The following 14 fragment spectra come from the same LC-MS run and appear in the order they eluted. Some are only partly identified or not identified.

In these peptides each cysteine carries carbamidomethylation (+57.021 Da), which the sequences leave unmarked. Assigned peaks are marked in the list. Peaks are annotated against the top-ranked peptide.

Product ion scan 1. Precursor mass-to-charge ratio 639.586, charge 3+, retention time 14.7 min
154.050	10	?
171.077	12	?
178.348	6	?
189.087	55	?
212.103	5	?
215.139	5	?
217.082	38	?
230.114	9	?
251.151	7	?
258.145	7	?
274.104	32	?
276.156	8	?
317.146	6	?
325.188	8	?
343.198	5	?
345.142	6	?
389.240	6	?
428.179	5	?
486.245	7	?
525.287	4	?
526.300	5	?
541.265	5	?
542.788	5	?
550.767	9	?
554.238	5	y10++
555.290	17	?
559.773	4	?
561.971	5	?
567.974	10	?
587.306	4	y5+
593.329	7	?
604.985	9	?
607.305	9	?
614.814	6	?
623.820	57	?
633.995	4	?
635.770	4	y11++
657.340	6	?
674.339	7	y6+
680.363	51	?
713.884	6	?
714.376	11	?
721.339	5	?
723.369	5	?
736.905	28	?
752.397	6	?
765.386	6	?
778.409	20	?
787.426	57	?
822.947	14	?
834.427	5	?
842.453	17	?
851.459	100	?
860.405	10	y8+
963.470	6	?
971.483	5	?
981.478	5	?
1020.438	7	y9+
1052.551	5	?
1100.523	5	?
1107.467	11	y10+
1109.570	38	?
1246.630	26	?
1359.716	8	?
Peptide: GGGGGGGSCYSCGESGHFAR
Estimated probability: 90%
Explained intensity: 5%
Organism: Arabidopsis thaliana
Another precursor seems to contribute: SEGATILHGGSRPEHLEK, 3+, precursor 640.00. Ions: 217.082: b2+, 274.104: b3+, 276.156: y2+, 345.142: b4+, 389.240: y3+, 526.300: y4+, 752.397: y6+, 1052.551: y9+, 1109.570: y10+, 1246.630: y11+, 1359.716: y12+

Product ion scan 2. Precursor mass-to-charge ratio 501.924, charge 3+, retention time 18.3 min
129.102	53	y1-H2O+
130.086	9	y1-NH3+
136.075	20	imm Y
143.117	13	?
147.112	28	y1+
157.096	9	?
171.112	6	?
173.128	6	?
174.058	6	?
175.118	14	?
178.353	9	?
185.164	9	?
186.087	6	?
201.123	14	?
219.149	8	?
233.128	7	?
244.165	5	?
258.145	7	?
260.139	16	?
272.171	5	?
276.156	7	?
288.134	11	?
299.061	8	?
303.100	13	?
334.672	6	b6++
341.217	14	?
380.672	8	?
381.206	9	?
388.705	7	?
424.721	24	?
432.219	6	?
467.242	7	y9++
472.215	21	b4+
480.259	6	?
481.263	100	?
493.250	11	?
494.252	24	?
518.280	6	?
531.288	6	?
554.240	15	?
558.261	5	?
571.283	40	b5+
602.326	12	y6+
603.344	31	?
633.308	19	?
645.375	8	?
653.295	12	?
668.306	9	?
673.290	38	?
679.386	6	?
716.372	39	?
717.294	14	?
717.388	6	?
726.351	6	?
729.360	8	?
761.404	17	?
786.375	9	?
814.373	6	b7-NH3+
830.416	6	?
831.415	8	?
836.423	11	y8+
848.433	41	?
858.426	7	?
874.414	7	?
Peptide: ARDEVPYANGNGLK
Estimated probability: 90%
Explained intensity: 23%

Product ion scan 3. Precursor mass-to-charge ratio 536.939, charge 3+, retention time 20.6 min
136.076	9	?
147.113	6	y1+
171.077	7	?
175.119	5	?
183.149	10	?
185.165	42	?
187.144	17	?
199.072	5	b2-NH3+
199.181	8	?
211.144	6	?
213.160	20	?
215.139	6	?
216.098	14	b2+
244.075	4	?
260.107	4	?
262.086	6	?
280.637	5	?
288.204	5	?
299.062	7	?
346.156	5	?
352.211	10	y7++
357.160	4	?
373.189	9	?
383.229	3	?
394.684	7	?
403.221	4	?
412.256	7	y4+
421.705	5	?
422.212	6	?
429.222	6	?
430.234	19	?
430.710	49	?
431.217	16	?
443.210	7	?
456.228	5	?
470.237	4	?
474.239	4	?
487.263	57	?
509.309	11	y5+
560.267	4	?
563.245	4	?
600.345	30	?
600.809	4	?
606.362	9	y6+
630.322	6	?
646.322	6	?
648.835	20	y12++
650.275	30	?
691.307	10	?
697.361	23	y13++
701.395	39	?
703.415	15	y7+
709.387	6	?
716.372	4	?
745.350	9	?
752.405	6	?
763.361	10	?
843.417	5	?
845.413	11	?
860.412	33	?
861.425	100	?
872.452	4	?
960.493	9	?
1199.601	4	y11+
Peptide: TNPPPHMMPPPPPAK
Estimated probability: 99%
Explained intensity: 15%
Another precursor seems to contribute: IVCTLGPASR, 2+, precursor 537.29. Ions: 175.119: y1+, 213.160: b2+, 373.189: b3+, 474.239: b4+, 487.263: y5+, 600.345: y6+, 701.395: y7+, 861.425: y8+, 960.493: y9+

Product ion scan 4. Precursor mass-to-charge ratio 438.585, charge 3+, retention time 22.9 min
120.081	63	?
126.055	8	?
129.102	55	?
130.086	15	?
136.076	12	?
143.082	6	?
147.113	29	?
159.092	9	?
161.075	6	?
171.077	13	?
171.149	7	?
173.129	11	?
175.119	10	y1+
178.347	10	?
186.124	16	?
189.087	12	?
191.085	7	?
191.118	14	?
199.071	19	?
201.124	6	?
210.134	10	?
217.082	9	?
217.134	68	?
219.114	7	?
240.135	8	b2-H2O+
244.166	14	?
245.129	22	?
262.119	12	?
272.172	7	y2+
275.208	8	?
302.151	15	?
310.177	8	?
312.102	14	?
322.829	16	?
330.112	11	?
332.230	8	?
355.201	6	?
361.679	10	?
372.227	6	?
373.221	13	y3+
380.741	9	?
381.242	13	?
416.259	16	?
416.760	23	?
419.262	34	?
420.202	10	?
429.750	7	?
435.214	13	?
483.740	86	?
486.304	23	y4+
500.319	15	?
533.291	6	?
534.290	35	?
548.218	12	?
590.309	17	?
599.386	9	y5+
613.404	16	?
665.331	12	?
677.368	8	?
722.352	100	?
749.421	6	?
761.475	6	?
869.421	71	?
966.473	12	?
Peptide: KEIQESLLTPR
Estimated probability: 90%
Explained intensity: 6%
Organism: Arabidopsis thaliana
Another precursor seems to contribute: ESMPFGMDSGKK, 3+, precursor 438.53. Ions: 147.113: y1+, 217.082: b2+, 275.208: y2+, 332.230: y3+, 419.262: y4+, 534.290: y5+, 665.331: y6+, 722.352: y7+, 869.421: y8+, 966.473: y9+

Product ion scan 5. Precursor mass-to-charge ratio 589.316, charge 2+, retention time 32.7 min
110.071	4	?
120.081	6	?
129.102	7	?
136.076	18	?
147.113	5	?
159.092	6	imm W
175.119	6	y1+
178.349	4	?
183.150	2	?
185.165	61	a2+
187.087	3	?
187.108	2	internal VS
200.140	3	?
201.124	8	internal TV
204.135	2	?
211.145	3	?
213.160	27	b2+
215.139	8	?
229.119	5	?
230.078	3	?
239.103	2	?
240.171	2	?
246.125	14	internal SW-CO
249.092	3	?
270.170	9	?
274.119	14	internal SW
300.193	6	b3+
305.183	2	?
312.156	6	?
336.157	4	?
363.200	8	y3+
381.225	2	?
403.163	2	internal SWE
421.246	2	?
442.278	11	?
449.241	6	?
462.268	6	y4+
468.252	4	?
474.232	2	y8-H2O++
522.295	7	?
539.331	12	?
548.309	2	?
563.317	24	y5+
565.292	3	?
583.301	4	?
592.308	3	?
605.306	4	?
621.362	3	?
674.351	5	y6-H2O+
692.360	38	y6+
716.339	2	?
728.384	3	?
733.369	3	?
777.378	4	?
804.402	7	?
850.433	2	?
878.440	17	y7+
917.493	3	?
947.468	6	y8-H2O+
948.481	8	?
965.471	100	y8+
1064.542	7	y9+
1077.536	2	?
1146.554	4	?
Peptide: LVSWETVSTR
Estimated probability: 99%
Explained intensity: 64%

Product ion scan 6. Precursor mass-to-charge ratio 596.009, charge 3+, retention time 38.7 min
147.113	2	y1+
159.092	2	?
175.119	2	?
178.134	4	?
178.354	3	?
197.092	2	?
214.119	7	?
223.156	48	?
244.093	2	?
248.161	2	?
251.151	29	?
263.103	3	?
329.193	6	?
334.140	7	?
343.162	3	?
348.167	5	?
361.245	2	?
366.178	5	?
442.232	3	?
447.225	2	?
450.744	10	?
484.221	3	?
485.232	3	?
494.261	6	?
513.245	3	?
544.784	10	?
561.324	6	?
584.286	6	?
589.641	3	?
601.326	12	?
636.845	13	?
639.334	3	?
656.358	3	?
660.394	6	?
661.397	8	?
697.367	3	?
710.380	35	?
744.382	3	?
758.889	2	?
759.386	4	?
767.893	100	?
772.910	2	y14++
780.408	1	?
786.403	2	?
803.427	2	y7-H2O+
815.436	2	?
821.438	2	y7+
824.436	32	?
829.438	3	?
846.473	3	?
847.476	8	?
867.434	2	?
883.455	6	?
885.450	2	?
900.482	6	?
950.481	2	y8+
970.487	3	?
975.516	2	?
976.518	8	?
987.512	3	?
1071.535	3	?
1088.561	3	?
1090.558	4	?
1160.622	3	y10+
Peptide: KINAAKPIEAVFEEVK
Estimated probability: 70%
Another precursor seems to contribute: HIDFALTSPFGGGRPGR, 3+, precursor 595.65. Ions: 175.119: y1+, 251.151: b2+, 329.193: y3+, 366.178: b3+, 513.245: b4+, 584.286: b5+, 656.358: y7+, 697.367: b6+, 885.450: b8+, 900.482: y9+, 987.512: y10+, 1088.561: y11+

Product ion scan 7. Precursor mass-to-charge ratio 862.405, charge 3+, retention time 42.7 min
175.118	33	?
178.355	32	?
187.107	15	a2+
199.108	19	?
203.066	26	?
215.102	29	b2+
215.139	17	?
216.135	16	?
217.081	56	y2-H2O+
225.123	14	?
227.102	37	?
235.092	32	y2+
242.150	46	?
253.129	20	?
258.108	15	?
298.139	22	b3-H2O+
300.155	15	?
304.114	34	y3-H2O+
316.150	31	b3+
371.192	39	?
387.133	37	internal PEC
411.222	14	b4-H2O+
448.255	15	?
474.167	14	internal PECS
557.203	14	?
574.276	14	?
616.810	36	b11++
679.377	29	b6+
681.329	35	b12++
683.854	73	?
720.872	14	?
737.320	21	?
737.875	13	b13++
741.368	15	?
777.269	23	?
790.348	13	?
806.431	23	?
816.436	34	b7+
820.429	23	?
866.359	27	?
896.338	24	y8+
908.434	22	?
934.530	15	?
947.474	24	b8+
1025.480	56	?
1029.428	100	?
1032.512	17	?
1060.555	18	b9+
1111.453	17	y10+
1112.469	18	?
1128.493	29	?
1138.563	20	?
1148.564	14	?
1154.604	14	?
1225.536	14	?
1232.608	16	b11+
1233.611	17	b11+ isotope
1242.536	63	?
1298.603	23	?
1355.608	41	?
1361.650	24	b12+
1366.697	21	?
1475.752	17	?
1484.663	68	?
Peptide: VDTLLHHMLGDELSKPECSTSDT
Estimated probability: 99%
Explained intensity: 33%

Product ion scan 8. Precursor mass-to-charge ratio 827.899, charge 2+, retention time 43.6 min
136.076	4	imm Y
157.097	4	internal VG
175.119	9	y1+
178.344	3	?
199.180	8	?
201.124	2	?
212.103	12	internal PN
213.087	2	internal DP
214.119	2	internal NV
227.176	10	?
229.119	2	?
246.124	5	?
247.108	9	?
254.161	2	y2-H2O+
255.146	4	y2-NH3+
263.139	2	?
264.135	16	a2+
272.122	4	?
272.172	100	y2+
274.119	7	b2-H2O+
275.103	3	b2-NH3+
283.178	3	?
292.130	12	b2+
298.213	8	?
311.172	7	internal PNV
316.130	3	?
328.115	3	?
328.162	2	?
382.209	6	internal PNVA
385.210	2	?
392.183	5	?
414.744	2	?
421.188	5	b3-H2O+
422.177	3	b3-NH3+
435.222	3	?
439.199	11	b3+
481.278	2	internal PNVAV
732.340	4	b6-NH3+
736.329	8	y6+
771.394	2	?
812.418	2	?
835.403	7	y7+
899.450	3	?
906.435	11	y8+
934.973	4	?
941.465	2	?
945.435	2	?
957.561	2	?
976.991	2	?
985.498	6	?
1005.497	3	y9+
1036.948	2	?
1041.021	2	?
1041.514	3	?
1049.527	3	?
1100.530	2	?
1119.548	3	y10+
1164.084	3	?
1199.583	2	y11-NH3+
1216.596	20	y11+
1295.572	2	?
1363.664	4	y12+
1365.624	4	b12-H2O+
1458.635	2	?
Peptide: QYFPNVAVGYEDPR
Estimated probability: 99%
Explained intensity: 70%

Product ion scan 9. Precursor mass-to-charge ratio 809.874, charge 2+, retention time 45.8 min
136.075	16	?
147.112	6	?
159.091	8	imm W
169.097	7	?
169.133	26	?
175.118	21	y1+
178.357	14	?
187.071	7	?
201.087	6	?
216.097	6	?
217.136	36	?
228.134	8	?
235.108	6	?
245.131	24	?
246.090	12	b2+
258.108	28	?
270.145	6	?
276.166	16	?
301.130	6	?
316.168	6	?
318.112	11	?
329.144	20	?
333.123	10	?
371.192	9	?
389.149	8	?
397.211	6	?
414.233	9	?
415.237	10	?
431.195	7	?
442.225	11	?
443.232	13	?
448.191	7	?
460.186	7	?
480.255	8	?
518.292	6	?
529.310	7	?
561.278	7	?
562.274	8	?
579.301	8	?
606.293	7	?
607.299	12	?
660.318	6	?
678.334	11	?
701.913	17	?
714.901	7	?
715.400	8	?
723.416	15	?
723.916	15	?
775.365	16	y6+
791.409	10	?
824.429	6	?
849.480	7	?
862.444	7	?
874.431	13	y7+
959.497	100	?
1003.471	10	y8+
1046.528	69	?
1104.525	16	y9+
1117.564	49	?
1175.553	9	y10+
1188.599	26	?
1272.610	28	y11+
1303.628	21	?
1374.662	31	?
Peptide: MNTPATEVGNWGWR
Estimated probability: 99%
Explained intensity: 14%
Another precursor seems to contribute: LMADAASPACILETR, 2+, precursor 809.90. Ions: 245.131: b2+, 276.166: y2+, 316.168: b3+, 431.195: b4+, 518.292: y4+, 791.409: y6+, 862.444: y7+, 959.497: y8+, 1046.528: y9+, 1117.564: y10+, 1188.599: y11+, 1303.628: y12+, 1374.662: y13+

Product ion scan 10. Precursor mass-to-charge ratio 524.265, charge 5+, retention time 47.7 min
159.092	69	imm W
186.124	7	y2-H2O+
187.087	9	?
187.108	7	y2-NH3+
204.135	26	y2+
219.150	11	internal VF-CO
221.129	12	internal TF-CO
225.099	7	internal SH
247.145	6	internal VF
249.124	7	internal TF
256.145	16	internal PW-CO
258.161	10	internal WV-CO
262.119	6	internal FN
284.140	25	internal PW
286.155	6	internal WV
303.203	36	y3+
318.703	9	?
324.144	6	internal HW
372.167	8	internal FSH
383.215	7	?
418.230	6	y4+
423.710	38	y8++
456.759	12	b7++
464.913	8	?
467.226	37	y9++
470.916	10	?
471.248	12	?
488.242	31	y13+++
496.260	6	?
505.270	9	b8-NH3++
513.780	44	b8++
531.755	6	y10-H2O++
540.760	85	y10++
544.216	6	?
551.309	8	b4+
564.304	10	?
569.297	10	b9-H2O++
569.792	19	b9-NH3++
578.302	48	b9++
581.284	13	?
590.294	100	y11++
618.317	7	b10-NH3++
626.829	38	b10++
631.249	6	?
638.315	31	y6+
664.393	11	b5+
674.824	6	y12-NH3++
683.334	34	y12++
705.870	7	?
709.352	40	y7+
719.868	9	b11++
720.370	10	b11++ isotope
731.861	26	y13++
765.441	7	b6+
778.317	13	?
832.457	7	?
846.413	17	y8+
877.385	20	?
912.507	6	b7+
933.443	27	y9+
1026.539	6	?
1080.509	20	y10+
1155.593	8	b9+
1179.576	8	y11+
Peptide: VKHWITFNEPWVFSHAGYDVGK
Estimated probability: 99%
Explained intensity: 87%

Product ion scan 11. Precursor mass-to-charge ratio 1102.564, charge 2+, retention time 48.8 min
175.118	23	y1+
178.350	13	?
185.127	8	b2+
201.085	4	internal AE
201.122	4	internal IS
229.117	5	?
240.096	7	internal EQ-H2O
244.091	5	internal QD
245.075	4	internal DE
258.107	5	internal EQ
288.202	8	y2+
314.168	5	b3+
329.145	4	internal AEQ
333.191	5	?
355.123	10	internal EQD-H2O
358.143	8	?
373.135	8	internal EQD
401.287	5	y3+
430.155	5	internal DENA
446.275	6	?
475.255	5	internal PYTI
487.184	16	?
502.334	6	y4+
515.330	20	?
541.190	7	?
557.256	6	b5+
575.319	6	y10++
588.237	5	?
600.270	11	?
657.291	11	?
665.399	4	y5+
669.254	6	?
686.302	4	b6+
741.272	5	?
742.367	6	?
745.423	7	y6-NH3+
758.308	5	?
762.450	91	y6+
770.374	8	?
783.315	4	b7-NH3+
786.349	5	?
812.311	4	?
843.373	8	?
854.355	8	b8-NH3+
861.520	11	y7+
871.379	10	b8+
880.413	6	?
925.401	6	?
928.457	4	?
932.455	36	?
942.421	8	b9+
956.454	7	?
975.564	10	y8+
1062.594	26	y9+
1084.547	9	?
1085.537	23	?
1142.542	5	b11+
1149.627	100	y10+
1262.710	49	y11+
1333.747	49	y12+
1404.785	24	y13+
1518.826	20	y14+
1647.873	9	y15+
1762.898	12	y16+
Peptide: LAEQDENAAISSNVPYTIIR
Estimated probability: 99%
Explained intensity: 70%

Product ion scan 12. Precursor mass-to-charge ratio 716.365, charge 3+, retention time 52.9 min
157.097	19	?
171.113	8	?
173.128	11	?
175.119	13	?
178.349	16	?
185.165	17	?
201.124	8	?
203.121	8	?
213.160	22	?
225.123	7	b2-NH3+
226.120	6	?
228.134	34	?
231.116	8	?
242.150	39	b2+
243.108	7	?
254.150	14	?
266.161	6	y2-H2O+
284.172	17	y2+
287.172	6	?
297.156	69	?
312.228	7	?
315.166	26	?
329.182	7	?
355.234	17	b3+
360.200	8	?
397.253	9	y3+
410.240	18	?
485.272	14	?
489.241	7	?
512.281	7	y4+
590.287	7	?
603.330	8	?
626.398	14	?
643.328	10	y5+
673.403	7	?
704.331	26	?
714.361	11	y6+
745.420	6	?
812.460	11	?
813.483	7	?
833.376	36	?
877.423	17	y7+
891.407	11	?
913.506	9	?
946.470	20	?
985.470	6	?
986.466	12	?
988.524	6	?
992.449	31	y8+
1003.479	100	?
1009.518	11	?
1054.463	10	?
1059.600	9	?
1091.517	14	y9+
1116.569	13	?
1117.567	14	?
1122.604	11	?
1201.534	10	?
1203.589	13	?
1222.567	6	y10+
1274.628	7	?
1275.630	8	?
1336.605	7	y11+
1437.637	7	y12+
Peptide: IQLLNQTNMVDYAMDIHK
Estimated probability: 90%
Explained intensity: 22%
Organism: Arabidopsis thaliana

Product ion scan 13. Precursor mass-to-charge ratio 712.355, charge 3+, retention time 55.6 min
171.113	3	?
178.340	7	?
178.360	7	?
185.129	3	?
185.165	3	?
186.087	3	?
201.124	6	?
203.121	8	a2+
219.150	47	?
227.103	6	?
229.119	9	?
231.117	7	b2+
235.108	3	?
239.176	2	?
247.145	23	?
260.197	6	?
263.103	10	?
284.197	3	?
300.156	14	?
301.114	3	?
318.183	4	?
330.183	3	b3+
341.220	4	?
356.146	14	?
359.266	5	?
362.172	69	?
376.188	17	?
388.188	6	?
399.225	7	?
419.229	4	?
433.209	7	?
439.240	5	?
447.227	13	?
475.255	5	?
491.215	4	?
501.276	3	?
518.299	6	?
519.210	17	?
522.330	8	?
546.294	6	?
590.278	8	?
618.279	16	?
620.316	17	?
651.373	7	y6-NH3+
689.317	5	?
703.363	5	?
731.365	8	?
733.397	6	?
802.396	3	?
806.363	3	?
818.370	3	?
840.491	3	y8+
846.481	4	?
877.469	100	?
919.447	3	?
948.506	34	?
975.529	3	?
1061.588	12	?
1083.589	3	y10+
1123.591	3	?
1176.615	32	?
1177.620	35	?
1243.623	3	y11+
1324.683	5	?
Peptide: VMVIGGDGYCGWATALHLSK
Estimated probability: 90%
Explained intensity: 5%
Another precursor seems to contribute: VFDLAPEEYVLK, 2+, precursor 711.88. Ions: 247.145: b2+, 260.197: y2+, 359.266: y3+, 362.172: b3+, 475.255: b4+, 522.330: y4+, 546.294: b5+, 877.469: y7+, 948.506: y8+, 1061.588: y9+, 1176.615: y10+

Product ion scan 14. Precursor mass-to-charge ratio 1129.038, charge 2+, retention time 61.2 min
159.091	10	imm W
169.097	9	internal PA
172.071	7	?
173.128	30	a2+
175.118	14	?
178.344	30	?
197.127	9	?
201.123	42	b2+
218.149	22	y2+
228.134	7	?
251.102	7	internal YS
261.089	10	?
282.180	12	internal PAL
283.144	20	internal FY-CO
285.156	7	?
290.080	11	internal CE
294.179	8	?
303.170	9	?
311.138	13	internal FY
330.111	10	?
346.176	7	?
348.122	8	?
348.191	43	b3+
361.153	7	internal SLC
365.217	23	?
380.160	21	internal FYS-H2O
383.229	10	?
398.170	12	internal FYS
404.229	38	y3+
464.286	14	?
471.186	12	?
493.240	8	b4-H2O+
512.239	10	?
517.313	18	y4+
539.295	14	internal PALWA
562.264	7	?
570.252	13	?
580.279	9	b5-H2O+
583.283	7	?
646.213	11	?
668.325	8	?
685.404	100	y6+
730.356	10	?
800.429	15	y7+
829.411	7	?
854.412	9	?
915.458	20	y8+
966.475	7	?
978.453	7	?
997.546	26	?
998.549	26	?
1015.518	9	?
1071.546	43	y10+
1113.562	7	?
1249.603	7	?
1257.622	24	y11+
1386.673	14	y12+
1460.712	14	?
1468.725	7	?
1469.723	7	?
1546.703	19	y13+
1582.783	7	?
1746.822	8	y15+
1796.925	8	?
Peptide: SIFYSLCEWGVDDPALWAK
Estimated probability: 99%
Explained intensity: 60%

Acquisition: The sample is from Arabidopsis thaliana. Sample conditions: material: whole seedlings; time: 11 days old. Cleaved with trypsin. The peptide ions were fragmented by HCD; the mass spectrometer was Orbitrap Fusion Lumos.